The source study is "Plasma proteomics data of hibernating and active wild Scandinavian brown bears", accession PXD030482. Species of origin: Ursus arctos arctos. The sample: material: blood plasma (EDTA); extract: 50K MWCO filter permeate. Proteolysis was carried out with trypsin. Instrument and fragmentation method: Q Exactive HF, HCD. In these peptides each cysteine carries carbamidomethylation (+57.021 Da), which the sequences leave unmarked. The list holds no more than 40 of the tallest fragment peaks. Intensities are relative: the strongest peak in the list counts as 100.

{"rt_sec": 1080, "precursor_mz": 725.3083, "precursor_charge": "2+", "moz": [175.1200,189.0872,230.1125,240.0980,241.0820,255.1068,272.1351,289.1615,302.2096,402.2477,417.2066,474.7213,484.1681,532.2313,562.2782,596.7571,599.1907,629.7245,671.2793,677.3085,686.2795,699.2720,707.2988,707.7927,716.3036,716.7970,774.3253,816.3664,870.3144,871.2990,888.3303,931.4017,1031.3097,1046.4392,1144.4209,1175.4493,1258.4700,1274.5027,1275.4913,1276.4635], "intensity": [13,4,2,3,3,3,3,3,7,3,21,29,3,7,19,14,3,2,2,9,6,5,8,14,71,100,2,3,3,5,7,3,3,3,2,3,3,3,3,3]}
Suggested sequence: QEEDDRDCINR (very high, 99%)
Mods: only the fixed ones
Precursor error: +4.8 ppm
Measured neutral mass: 1448.602 Da
Annotation:
| m/z | ion |
|---|---|
| 716.7970 | p-NH3++ |
| 716.3036 | p-H2O++ |
| 474.7213 | y7++ |
| 417.2066 | y6++ |
| 562.2782 | y4 |
| 596.7571 | y9++ |
| 175.1200 | y1 |
| 677.3085 | y5 |
| 888.3303 | b7 |
| 532.2313 | y8++ |
| 871.2990 | b7-NH3 |
| 1258.4700 | b10-NH3 |
| 289.1615 | y2 |
| 1046.4392 | y8-NH3 |
| 870.3144 | b7-H2O |
| 272.1351 | y2-NH3 |
| 1275.4913 | b10 |
| 599.1907 | b5-H2O |
| 931.4017 | y7-NH3 |
| 402.2477 | y3 |
| 484.1681 | b4-H2O |
| 240.0980 | b2-H2O |
| 241.0820 | b2-NH3 |
| 230.1125 | a2 |
| 1144.4209 | b9-NH3 |